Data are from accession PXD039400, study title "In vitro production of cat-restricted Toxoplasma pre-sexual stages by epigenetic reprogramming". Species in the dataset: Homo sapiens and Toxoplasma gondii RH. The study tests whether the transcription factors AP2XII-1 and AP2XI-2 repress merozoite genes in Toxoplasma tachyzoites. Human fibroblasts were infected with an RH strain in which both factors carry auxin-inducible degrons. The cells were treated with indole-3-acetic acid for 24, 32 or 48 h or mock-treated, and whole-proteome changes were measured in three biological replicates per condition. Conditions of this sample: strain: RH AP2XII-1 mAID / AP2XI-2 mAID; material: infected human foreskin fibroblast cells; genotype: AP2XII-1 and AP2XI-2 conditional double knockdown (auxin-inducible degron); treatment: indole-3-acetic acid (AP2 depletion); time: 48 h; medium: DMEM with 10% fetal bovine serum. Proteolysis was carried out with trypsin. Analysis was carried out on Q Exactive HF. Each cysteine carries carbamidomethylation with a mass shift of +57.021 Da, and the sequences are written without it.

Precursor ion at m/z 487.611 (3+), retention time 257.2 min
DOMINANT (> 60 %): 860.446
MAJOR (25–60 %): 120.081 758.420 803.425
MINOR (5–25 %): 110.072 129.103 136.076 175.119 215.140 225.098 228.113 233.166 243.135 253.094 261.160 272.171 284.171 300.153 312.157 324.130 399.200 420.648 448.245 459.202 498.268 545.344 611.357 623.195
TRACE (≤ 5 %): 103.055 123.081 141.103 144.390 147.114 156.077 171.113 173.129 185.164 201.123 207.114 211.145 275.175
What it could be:
* FIELSLFLVDHK, probability 99%
Mods: none; Matched intensity: 34%; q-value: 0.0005; Precursor neutral mass: 1459.811 Da; Order not fixed by the main ion series: F1-I2, E3-L6
Peaks accounted for:
| m/z | ion |
|---|---|
| 758.42 | y6 |
| 120.08 | imm F |
| 498.27 | y4 |
| 233.17 | a2 |
| 611.36 | y5 |
| 110.07 | imm H |
| 284.17 | y2 |
| 261.16 | b2 |
| 399.20 | y3 |
| 129.10 | y1-H2O |
| 147.11 | y1 |